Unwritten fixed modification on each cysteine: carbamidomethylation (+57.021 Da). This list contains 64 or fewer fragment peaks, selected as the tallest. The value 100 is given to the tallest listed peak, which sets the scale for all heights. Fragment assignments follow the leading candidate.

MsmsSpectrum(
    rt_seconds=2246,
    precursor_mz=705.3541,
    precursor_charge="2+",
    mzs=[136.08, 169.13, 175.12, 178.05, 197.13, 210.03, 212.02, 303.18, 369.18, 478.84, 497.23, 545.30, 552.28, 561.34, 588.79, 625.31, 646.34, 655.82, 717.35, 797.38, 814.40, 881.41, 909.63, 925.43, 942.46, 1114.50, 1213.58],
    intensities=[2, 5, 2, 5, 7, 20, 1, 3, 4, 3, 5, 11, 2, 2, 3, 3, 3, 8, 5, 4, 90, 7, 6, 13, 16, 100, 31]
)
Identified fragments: {"y1": 175.12, "y2": 303.18, "y4": 545.30, "y6": 717.35, "y7": 814.40, "y8": 942.46, "y10": 1114.50, "y11": 1213.58, "y12^2": 655.82, "b2": 197.13, "y7-NH3": 797.38, "y8-NH3": 925.43, "a2": 169.13, "internal-PVGD": 369.18, "internal-PVGDQ": 497.23}
Putative peptide: VPVGDQPGDIEQR
Match confidence: firm
Molecular formula: C59H96N18O22
Calculated monoisotopic mass: 1408.6947 Da
Source protein: Dynamin-related GTPase (CHLRE_17g724150v5, A0A2K3CQI1)
Species: Chlamydomonas reinhardtii
Order not shown by the fragments: G4-D5, G8-D9, I10-E11

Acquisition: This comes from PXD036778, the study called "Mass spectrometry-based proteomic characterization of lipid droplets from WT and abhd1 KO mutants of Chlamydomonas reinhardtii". Sample species: Chlamydomonas reinhardtii. Experimental condition: material: isolated lipid droplets; treatment: nitrogen starvation; genotype: abhd1-2 knockout. Protein cleavage by trypsin. Instrument used: Q Exactive HF.